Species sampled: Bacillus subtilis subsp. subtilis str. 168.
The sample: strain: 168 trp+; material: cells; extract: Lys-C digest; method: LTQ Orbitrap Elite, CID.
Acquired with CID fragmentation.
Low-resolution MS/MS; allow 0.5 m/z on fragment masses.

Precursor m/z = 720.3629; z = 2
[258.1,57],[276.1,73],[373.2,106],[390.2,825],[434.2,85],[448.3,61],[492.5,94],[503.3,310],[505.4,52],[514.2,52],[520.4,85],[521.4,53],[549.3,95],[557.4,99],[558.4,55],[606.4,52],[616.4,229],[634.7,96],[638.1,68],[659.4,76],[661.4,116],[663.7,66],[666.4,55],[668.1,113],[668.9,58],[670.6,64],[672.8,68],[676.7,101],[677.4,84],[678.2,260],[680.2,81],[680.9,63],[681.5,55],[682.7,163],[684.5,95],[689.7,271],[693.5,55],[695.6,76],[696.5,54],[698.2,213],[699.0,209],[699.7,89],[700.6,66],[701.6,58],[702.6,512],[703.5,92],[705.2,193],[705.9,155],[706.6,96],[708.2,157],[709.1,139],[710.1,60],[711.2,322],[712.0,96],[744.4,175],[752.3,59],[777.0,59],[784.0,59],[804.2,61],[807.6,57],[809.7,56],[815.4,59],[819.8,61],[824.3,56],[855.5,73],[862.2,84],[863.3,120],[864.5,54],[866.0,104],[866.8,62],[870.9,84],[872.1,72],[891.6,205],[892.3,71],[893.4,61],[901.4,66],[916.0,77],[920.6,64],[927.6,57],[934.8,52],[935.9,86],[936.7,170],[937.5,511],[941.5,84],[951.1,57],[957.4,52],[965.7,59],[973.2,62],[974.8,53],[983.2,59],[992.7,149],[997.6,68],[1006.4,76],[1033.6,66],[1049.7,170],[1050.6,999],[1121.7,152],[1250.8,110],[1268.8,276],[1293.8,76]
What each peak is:
258.1	y2-H2O
276.1	y2
373.2	y3-NH3 or y6^2
390.2	y3
448.3	b3
503.3	y4
549.3	b4
616.4	y5
678.2	b5-H2O
711.2	precursor-H2O^2
744.4	y6
824.3	b6
891.6	y7
937.5	b7
1033.6	b8-NH3
1050.6	b8
1121.7	y9
1268.8	y10
1293.8	b10
Leading candidate: (carb)-QFETFQILNEK (prob. 0.90)
Molecular formula: C65H98N16O21; Explained intensity: 39%; Backbone bonds with an ion: 10 of 10; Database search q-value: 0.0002; Protein: Pyruvate dehydrogenase E1 component subunit alpha (pdhA, P21881); Position in protein: 22-32; Residues whose order the peaks leave open: none